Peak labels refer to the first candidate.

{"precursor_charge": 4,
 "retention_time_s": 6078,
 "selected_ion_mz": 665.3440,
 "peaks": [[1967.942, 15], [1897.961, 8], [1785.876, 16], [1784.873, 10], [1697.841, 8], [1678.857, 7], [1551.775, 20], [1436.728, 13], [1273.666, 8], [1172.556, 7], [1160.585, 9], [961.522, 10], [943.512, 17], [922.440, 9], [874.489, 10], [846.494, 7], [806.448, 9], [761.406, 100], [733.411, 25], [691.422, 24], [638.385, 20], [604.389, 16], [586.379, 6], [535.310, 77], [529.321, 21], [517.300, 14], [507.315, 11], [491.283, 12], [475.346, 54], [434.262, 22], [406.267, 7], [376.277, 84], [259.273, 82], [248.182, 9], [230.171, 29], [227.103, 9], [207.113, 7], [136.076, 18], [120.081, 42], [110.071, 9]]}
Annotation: y1+ +K(tmt) (376.277) | y2+ +V (475.346) | y3+ +E (604.389) | y4+ +S (691.422) | y8+ (1160.585) | y9+ +L (1273.666) | y10+ +Y (1436.728) | y12+ +FN (1697.841) | y13+ +S (1784.873) | y14+ +I (1897.961) | b2+ +(tmt)-GF (434.262) | b3+ +T (535.310) | b5+ +PE (761.406) | b6+ +I (874.489) | b7+ +S (961.522) | b15+ (1967.942) | y3-H2O+ (586.379) | b3-H2O+ (517.300) | b7-H2O+ (943.512) | a2+ (406.267) | a3+ (507.315) | a5+ (733.411) | a6+ (846.494) | internal-PE (227.103) | Imm-F (120.081) | Imm-Y (136.076) | tag ion (230.171) | y13+ isotope (1785.876)
Match: (tmt)-GFTPEISFNYLGQFDSEVK(tmt) and a sodium ion in place of a proton (+21.982 Da), position not fixed by the fragments
Chance of being right: 0.90
Source protein: Surfactin synthase subunit 2 (srfAB, Q04747) | Protein positions: 3460-3478 | Organism: Bacillus subtilis

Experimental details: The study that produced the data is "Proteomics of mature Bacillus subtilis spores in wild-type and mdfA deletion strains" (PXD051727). The sample was taken from Bacillus subtilis PY79. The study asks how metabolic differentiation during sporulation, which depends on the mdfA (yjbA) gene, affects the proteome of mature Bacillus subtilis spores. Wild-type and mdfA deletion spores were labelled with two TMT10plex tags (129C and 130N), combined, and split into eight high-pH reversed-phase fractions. Conditions of this sample: strain: PY79; material: mature spores; extract: high pH reversed-phase peptide fraction; fraction: 5. Proteins were subjected to digestion with trypsin. Spectra were acquired on Orbitrap Fusion.